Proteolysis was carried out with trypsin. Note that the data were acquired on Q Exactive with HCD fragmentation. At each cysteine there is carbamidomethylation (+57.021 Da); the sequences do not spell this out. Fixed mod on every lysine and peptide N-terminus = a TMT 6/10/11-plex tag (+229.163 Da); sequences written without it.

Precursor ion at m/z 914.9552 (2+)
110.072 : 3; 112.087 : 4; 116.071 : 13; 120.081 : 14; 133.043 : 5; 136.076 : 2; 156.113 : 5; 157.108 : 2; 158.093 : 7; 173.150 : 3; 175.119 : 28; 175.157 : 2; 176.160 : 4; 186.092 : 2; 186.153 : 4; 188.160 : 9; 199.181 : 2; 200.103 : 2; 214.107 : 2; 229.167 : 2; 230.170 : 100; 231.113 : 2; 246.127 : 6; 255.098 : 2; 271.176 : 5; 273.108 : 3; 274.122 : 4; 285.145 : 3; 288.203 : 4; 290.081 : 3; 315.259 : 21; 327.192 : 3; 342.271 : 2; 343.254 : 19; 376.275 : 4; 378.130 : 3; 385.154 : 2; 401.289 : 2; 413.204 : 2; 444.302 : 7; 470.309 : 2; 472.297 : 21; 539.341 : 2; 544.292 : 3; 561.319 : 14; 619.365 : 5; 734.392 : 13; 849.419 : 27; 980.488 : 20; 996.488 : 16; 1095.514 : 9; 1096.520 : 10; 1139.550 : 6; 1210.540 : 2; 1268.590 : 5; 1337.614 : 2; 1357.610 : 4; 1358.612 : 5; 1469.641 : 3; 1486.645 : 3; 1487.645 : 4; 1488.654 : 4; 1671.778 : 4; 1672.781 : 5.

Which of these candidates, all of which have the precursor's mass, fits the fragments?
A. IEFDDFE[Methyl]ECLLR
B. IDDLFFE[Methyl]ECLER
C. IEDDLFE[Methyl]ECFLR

Final answer: A, IEFDDFE[Methyl]ECLLR.

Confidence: 85%
Assigned peaks:
230.170	cleaved tag
175.119	y1
849.419	b5
472.297	b2
315.259	a1
980.488	y7
343.254	b1
996.488	b6
120.081	immonium F
561.319	y4
734.392	b4
1096.520	y8 M+1
1095.514	y8
158.093	y1-NH3
444.302	a2
246.127	internal-CL-CO
1139.550	b7
271.176	y2-NH3
133.043	immonium C(cam)
1268.590	b8
619.365	b3
1358.612	y10 M+1
274.122	internal-CL
288.203	y2
1488.654	y11 M+2
1357.610	y10
1487.645	y11 M+1
112.087	immonium R-NH3
544.292	y4-NH3
1486.645	y11
273.108	internal-E[Methyl]E
378.130	internal-FDD
290.081	internal-EC
401.289	y3
1210.540	y9
157.108	y1-H2O
255.098	internal-E[Methyl]E-H2O